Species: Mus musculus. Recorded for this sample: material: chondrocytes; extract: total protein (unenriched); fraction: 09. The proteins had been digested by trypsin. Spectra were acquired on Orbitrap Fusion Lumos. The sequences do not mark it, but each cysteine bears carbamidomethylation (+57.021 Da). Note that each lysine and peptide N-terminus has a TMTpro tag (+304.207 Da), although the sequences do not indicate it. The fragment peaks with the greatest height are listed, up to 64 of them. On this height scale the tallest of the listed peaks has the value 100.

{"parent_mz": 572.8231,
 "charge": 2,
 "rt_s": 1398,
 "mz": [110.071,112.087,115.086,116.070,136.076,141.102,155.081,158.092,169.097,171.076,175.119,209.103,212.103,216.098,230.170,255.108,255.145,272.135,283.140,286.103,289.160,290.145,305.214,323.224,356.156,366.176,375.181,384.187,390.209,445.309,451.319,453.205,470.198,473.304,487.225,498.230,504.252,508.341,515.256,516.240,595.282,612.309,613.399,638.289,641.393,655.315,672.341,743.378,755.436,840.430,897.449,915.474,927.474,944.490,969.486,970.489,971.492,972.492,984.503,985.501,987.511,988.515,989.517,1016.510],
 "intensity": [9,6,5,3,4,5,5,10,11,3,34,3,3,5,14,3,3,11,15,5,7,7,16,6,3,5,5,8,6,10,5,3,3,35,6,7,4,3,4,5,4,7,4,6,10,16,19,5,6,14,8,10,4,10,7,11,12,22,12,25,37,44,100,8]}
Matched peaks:
- 112.087: immonium R-NH3
- 158.092: y(1)-NH3
- 175.119: y(1)
- 272.135: y(2)-NH3
- 283.140: int(PAN)
- 289.160: y(2)
- 305.214: cleaved tag
- 384.187: int(PANT)
- 390.209: y(3)
- 445.309: a(2)
- 473.304: b(2)
- 487.225: y(4)-NH3
- 498.230: int(PANTN)
- 504.252: y(4)
- 613.399: a(4)
- 641.393: b(4)
- 655.315: y(6)-NH3
- 672.341: y(6)
- 743.378: y(7)
- 755.436: b(5)
Best candidate: PAPANTNR
Chance of being right: 0.99
Runners-up: none in contention
PTMs: only the fixed ones
Chemical formula: C42[13C]7H82N14[15N]2O15
Precursor mass error: -0.4 ppm
Matched intensity: 33%
From protein: Regulator of nonsense transcripts 2 (Upf2, A2AT37)
Protein's organism: Mus musculus
Order not fixed by the main ion series: P3-A4